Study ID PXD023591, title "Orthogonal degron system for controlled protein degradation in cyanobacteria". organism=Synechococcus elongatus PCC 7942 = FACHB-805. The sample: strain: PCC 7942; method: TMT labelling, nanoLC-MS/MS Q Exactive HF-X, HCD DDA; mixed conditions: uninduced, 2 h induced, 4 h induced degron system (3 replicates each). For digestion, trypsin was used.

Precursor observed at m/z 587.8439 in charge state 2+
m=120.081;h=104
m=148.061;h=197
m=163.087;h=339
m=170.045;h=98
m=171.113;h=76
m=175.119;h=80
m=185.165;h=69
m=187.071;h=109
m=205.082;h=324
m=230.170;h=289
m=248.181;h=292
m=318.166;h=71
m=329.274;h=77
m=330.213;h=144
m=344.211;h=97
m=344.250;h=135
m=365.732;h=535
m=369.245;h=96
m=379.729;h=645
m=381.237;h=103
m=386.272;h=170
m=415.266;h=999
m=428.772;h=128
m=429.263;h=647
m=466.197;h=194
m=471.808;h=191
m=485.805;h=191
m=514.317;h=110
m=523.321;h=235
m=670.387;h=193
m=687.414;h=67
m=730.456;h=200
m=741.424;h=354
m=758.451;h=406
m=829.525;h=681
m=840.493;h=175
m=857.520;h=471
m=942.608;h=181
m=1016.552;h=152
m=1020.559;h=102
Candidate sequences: {"[+229.1629]-RPGFAVIGE": "almost certain, 99%"}
Mods: a TMT 6/10/11-plex tag on the N-terminus; Calculated monoisotopic mass: 1173.6709 Da; Backbone bonds with an ion: 6 of 8; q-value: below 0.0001
Peak annotations: 120.081 [F immonium], 148.061 [y1], 171.113 [internal-AV], 187.071 [y2-H2O], 205.082 [y2], 230.170 [intact tag], 318.166 [y3], 344.211 [b4 2+], 379.729 [b5 2+], 386.272 [b1], 429.263 [b6 2+], 485.805 [b7 2+], 514.317 [b8 2+], 523.321 [b3-NH3], 670.387 [b4-NH3], 687.414 [b4], 730.456 [a5], 741.424 [b5-NH3], 758.451 [b5], 829.525 [a6], 840.493 [b6-NH3], 857.520 [b6]